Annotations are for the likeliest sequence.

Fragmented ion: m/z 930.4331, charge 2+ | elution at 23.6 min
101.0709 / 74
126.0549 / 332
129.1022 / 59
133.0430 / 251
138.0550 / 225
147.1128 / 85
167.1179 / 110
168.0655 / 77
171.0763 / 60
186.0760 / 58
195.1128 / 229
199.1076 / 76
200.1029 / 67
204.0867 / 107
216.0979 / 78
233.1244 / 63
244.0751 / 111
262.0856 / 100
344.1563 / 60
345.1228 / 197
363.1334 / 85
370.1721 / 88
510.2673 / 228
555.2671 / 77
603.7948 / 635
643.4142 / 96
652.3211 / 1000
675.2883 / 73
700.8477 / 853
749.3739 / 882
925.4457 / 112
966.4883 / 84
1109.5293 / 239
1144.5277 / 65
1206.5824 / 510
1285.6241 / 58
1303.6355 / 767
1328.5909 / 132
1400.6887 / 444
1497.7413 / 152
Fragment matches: 101.0709 = immonium Q | 129.1022 = y1-H2O | 133.0430 = a1 | 147.1128 = y1 | 167.1179 = int. PP-CO | 195.1128 = int. PP | 199.1076 = int. TP | 244.0751 = b2-H2O | 262.0856 = b2 | 345.1228 = b3-H2O | 363.1334 = b3 | 555.2671 = y9++ | 603.7948 = y10++ | 652.3211 = y11++ | 700.8477 = y12++ | 749.3739 = y13++ | 925.4457 = y7 | 1109.5293 = y9 | 1206.5824 = y10 | 1285.6241 = y11-H2O | 1303.6355 = y11 | 1400.6887 = y12 | 1497.7413 = y13
Rank 1: C[Carbamidomethyl]TTPPPPPSP[Oxidation]TYQC[Carbamidomethyl]LK (prob. 0.65) or other (prob. 0.35)

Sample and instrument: Sample source (organism): Mus musculus. Conditions of this sample: material: blood plasma. Enzyme: trypsin. The fragmentation method was HCD.